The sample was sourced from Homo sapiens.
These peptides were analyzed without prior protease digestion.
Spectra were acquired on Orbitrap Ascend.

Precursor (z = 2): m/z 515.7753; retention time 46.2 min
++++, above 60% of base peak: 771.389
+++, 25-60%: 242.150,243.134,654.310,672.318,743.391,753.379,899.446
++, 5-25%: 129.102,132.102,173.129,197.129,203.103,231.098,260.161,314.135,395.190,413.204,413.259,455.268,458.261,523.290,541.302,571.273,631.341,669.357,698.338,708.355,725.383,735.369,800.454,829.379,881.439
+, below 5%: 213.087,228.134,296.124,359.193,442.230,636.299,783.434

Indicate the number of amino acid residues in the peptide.
The peptide has 9 residues.

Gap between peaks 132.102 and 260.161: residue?
The residue mass of glutamine (Q) is 128.059, which matches the gap of 128.059.

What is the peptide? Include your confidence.
TEKPDTVQL
Confidence in the match: 0.99

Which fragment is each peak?
y1	132.102
a2	203.103
b2-H2O	213.087
internal VQ	228.134
b2	231.098
y2-H2O	242.150
y2-NH3	243.134
y2	260.161
internal PDT-H2O	296.124
internal PDT	314.135
b3	359.193
internal PDTV	413.204
internal KPDT	442.230
b5	571.273
b6-H2O	654.310
b6	672.318
a7	743.391
b7-H2O	753.379
b7	771.389
y7	800.454
b8-H2O	881.439
b8	899.446